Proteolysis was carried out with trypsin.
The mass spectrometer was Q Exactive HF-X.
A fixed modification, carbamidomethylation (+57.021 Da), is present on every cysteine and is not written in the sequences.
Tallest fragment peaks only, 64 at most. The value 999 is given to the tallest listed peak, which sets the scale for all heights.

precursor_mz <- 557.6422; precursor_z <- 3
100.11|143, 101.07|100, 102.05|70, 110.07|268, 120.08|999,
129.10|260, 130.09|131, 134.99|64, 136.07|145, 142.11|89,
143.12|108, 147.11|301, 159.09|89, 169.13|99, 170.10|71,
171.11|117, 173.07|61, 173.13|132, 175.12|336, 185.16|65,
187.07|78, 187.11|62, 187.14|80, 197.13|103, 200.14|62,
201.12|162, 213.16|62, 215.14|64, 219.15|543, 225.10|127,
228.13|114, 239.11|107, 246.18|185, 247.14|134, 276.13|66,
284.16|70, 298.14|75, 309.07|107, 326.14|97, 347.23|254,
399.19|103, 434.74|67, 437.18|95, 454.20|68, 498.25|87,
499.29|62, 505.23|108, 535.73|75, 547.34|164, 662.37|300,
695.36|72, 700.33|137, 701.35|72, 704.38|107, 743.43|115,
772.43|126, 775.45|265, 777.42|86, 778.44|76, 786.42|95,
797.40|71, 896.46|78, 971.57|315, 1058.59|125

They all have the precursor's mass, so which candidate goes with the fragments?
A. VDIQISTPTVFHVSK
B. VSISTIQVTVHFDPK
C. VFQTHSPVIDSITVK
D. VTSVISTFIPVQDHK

Option C, VFQTHSPVIDSITVK.

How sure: 99%
Annotated peaks:
- imm(F), 120.08
- a2, 219.15
- y9, 971.57
- y1, 147.11
- y6, 662.37
- imm(H), 110.07
- y7, 775.45
- y1-H2O, 129.10
- y3, 347.23
- y2, 246.18
- y5, 547.34
- SI internal, 201.12
- b6, 700.33
- b2, 247.14
- SI-CO internal, 173.13
- y1-NH3, 130.09
- HS internal, 225.10
- y10, 1058.59
- TH internal, 239.11
- y13-NH3²⁺, 704.38
- PV internal, 197.13
- imm(Q), 101.07
- PV-CO internal, 169.13
- THS internal, 326.14
- y14²⁺, 786.42
- y14-H2O²⁺, 777.42
- IT-CO internal, 187.14
- b8, 896.46
- b7, 797.40
- SPV internal, 284.16
- QTHS internal, 454.20
- FQ internal, 276.13
- VI-CO internal, 185.16
- IT internal, 215.14
- VI internal, 213.16